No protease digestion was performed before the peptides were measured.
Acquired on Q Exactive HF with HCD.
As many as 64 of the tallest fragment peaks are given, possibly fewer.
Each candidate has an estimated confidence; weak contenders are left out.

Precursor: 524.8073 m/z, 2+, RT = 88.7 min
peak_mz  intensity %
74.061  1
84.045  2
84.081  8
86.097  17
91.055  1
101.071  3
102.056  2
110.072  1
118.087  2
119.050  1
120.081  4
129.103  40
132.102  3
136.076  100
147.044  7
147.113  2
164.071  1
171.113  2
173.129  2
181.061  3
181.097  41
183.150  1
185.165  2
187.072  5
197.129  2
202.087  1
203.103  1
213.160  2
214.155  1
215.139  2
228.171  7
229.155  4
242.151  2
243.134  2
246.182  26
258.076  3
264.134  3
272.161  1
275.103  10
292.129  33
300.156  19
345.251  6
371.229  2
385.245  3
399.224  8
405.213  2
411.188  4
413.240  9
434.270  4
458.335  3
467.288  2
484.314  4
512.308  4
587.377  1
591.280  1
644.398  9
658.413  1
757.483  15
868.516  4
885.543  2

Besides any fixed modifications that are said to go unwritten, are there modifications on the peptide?
No modification to report.

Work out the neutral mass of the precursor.
1047.600 Da. Working: subtract the proton mass 1.00728 from the m/z, then multiply by 2.

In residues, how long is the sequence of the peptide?
9 residues in total.

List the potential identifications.
- YQLGELVKV 99%

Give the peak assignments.
84.045: imm(E-H2O), 84.081: imm(K-NH3), 86.097: imm(L/I), 101.071: imm(Q), 102.056: imm(E), 118.087: y1, 136.076: imm(Y), 171.113: internal LG, 185.165: internal LV-CO, 187.072: internal GE, 213.160: internal LV, 214.155: internal QL-CO, 215.139: internal EL-CO, 228.171: y2-H2O, 229.155: y2-NH3, 242.151: internal QL, 243.134: internal EL, 246.182: y2, 264.134: a2, 275.103: b2-NH3, 292.129: b2, 300.156: internal LGE, 345.251: y3, 399.224: internal GELV, 405.213: b3, 413.240: internal LGEL, 434.270: y8-H2O 2+, 458.335: y4, 587.377: y5, 591.280: b5, 644.398: y6, 757.483: y7, 868.516: y8-NH3, 885.543: y8